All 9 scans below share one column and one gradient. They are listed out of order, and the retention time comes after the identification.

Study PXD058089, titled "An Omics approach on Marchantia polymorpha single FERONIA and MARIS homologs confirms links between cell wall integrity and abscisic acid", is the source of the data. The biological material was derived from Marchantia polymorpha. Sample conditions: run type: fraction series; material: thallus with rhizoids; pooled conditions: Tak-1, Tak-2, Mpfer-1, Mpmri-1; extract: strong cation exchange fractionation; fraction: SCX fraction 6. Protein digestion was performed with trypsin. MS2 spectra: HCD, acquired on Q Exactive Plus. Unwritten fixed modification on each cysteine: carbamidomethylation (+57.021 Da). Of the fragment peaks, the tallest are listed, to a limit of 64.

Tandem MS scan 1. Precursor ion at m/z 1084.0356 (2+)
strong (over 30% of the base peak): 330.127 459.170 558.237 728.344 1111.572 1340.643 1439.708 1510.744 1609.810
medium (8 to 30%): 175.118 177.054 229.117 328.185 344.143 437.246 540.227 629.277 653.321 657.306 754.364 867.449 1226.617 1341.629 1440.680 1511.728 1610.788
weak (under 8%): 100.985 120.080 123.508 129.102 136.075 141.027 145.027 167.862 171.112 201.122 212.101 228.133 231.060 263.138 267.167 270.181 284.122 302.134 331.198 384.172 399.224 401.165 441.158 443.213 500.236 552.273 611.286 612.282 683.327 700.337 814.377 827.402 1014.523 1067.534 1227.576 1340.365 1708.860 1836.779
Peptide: DDVEVVAVNDPFLTTDYVR
Chance of being right: 99%
Peak identities: imm. F 120.08; imm. Y 136.08; int VA 171.11; y1 175.12; int VE-28 201.12; int VE 229.12; b2 231.06; int YV 263.14; int VVA 270.18; a3 302.13; int VEV 328.19; b3 330.13; int DVE 344.14; int EVVA 399.22; y3 437.25; b4-18 441.16; int DVEV 443.21; b4 459.17; b5-18 540.23; y4 552.27; b5 558.24; y5 653.32; b6 657.31; b7 728.34; y6 754.36; b8 827.40; y7 867.45; y8 1014.52; y9 1111.57; y11 1340.64; y12 1439.71; y13 1510.74; y14 1609.81
Eluted at 90.5 min

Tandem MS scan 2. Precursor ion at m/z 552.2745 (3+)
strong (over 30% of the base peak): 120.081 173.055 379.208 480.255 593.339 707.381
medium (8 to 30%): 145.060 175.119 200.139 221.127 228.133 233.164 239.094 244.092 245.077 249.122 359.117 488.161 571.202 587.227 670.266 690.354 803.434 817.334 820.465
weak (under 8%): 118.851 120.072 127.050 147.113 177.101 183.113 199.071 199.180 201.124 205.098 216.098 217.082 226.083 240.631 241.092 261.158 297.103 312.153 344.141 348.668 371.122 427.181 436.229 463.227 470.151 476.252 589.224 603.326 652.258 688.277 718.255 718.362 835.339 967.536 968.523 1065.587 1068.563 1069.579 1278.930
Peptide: DGADEVTFLNITGFR
Chance of being right: 99%
Peak identities: imm. F 120.08; a2 145.06; b2 173.06; y1 175.12; int GF-28 177.10; int VT-18 183.11; int LN-28 200.14; int VT 201.12; int GF 205.10; a3 216.10; int DE-28 217.08; int TF-28 221.13; b3-18 226.08; int LN 228.13; int FL-28 233.16; y4^2+ 240.63; b3 244.09; int DE 245.08; int TF 249.12; int FL 261.16; int DEV 344.14; b4 359.12; y3 379.21; y4-17 463.23; b5-18 470.15; int TFLN 476.25; y4 480.26; b5 488.16; b6 587.23; y5 593.34; b7-18 670.27; b7 688.28; y6-17 690.35; y6 707.38; y7-17 803.43; b8-18 817.33; y7 820.47; b8 835.34; y8 967.54
Eluted at 92.7 min

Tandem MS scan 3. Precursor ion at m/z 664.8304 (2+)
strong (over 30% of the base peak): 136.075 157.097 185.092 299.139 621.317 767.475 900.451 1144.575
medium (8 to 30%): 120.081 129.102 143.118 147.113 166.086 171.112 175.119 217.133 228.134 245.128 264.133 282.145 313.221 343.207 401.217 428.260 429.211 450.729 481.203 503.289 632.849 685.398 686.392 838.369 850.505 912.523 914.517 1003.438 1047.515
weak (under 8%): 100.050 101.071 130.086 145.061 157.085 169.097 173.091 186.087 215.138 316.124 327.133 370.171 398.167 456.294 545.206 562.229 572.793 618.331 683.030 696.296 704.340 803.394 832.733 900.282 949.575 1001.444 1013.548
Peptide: SPPFPGQDSLQR
Chance of being right: 99%
Peak identities: imm. Q 101.07; imm. F 120.08; a2 157.10; y1 175.12; b2 185.09; int GQ 186.09; int PF-28 217.13; int PF 245.13; b3-18 264.13; b3 282.15; int PGQD 398.17; a4 401.22; b4 429.21; y8^2+ 450.73; y4 503.29; y10^2+ 572.79; y5 618.33; y11^2+ 621.32; y7 803.39; y8 900.45; y9 1047.52; y10 1144.58
Eluted at 56.4 min

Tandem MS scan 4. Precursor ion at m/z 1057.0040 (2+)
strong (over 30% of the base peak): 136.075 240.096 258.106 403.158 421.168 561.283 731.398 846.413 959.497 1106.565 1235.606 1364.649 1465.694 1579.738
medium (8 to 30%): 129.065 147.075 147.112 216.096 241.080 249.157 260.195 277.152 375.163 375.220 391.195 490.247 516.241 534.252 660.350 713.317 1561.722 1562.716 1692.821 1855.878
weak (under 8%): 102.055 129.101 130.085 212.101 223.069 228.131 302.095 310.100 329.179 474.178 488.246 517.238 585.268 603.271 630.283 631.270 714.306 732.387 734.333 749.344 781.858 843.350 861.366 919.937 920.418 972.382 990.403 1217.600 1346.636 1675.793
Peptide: EQYLNTEEFIDAVADDLK
Chance of being right: 99%
Peak identities: a1 102.06; y1-18 129.10; y1-17 130.09; imm. Y 136.08; y1 147.11; int NT 216.10; int LN 228.13; b2-18 240.10; b2-17 241.08; int YL-28 249.16; b2 258.11; y2 260.20; int YL 277.15; int ADD 302.10; int LNT 329.18; y3 375.22; int YLN 391.20; b3-18 403.16; b3 421.17; int NTEE 474.18; y4 490.25; b4-18 516.24; b4 534.25; y5 561.28; b5-18 630.28; b5-17 631.27; y6 660.35; b6 749.34; y14-17^2+ 781.86; y8 846.41; y16-17^2+ 919.94; y9 959.50; b8-17 990.40; y10 1106.57; y11-18 1217.60; y11 1235.61; y12-18 1346.64; y12 1364.65; y13 1465.69; y14-18 1561.72; y14-17 1562.72; y14 1579.74; y15-17 1675.79; y15 1692.82; y16 1855.88
Eluted at 97.6 min

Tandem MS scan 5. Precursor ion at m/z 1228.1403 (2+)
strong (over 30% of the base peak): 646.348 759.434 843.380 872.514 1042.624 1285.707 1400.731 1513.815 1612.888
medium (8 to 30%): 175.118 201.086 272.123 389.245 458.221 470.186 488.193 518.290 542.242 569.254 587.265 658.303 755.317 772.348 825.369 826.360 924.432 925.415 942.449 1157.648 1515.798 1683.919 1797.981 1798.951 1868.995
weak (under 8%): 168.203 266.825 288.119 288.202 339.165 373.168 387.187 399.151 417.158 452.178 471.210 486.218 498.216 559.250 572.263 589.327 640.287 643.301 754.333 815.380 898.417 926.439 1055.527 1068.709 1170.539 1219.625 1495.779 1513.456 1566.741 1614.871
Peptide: AEATDVANAVLDGADGILLGAETLR
Chance of being right: 99%
Peak identities: y1 175.12; b2 201.09; b3 272.12; int ATD 288.12; y2 288.20; b4 373.17; int ATDV 387.19; y3 389.25; int EATD 417.16; b5-18 470.19; b5 488.19; y4 518.29; b6-18 569.25; b6 587.27; y5 589.33; b7-18 640.29; y6 646.35; b7 658.30; b8-18 754.33; b8-17 755.32; y7 759.43; b8 772.35; a9 815.38; b9-18 825.37; b9-17 826.36; b9 843.38; y8 872.51; b10-18 924.43; b10-17 925.42; b10 942.45; y10 1042.62; b11 1055.53; y11 1157.65; prec-17^2+ 1219.63; y13 1285.71; y14 1400.73; y15 1513.82; y16 1612.89; y17 1683.92; y19 1869.00
Eluted at 99.3 min

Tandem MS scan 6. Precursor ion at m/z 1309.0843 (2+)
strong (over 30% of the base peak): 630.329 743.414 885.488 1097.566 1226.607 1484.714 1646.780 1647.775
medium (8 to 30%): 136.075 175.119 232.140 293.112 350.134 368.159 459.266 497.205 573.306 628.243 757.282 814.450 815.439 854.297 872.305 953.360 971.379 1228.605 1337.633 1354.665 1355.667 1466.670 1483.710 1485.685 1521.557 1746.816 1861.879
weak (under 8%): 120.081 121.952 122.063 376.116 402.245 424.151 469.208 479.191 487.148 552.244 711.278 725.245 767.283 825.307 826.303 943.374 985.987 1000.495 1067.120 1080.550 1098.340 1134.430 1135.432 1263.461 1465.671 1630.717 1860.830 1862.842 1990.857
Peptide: FGYEMEDVYEQEPDAALGNGGLGR
Chance of being right: 99%
Peak identities: imm. F 120.08; imm. Y 136.08; y1 175.12; y2 232.14; int YE 293.11; int GYE 350.13; b3 368.16; int MED 376.12; y4 402.25; int YEM 424.15; y5 459.27; a4 469.21; b4-18 479.19; b4 497.21; y6 573.31; b5 628.24; y7 630.33; y8 743.41; b6 757.28; y9 814.45; b7-18 854.30; b7 872.31; y10 885.49; b8-18 953.36; b8 971.38; y12 1097.57; y13 1226.61; y14-17 1337.63; y14 1354.67; y14 isotope 1355.67; y15-17 1466.67; y15 1483.71; y15 isotope 1484.71; y16 1646.78; y16 isotope 1647.78
Eluted at 84.4 min

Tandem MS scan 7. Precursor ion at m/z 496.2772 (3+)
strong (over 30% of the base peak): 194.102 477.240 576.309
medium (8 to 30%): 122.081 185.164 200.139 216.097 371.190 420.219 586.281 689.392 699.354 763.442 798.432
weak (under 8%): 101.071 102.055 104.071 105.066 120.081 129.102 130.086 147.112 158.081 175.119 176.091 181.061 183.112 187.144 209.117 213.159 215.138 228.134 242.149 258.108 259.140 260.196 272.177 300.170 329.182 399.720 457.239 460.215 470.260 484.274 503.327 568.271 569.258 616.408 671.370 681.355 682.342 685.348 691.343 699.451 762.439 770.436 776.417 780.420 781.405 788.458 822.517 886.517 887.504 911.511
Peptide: SQIQEIVLVGGSTR
Chance of being right: 99%
Peak identities: imm. Q 101.07; imm. E 102.06; y1 175.12; int IV-28 185.16; int IV 213.16; b2 216.10; int QI 242.15; int QE 258.11; y2-17 259.14; b3 329.18; int IQE 371.19; y4 420.22; b4 457.24; y5-17 460.22; int QEIV 470.26; y5 477.24; int IQEI 484.27; b5-18 568.27; b5-17 569.26; y6 576.31; b5 586.28; b6-18 681.36; b6-17 682.34; y7 689.39; a7 770.44; b7-18 780.42; b7-17 781.41; y8 788.46; b7 798.43; b8 911.51
Eluted at 75.2 min

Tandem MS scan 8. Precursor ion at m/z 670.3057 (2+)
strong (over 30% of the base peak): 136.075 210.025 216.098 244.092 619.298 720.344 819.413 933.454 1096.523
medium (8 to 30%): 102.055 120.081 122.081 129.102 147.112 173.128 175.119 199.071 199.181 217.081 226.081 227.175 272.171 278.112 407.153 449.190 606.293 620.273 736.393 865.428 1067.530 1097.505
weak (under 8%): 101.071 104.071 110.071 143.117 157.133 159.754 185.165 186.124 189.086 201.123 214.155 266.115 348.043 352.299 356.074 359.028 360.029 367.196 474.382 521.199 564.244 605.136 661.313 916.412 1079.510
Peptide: NEYNVTGLCNR
Chance of being right: 99%
Peak identities: imm. E 102.06; imm. Y 136.08; int VT-28 173.13; y1 175.12; int VT 201.12; a2 216.10; b2-18 226.08; b2 244.09; int YN 278.11; b3 407.15; y3 449.19; b4 521.20; y5 619.30; b5 620.27; y6 720.34; y7 819.41; y8 933.45; y9 1096.52
Eluted at 49.3 min

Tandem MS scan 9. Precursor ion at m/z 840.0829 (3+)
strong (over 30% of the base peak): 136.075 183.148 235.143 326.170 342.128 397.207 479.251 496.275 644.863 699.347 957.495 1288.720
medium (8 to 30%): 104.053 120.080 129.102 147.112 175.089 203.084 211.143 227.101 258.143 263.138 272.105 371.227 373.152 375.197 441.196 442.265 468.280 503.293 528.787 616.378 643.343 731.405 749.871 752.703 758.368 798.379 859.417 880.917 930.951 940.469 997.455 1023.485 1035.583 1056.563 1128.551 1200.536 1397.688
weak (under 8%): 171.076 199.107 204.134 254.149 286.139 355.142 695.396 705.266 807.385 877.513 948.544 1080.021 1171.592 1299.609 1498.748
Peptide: VYPLDAVFDTPEDVPEDIKNNK
Chance of being right: 99%
Peak identities: imm. F 120.08; y1-18 129.10; imm. Y 136.08; y1 147.11; int PL-28 183.15; int TP 199.11; int PL 211.14; int PE 227.10; a2 235.14; b2 263.14; int DAV 286.14; int PLD 326.17; int PED 342.13; y3 375.20; int PLDA 397.21; int PEDV 441.20; y8^2+ 479.25; int PLDAV 496.28; y4 503.29; y9^2+ 528.79; y5 616.38; int PLDAVF 643.34; y12^2+ 699.35; y6 731.41; y13^2+ 749.87; y20^3+ 752.70; y14-18^2+ 798.38; y14^2+ 807.39; y15^2+ 880.92; y8-17 940.47; y8 957.50; y18^2+ 1023.49; y9 1056.56; y19^2+ 1080.02; y20^2+ 1128.55; y10 1171.59; y12 1397.69; y13 1498.75
Eluted at 86.2 min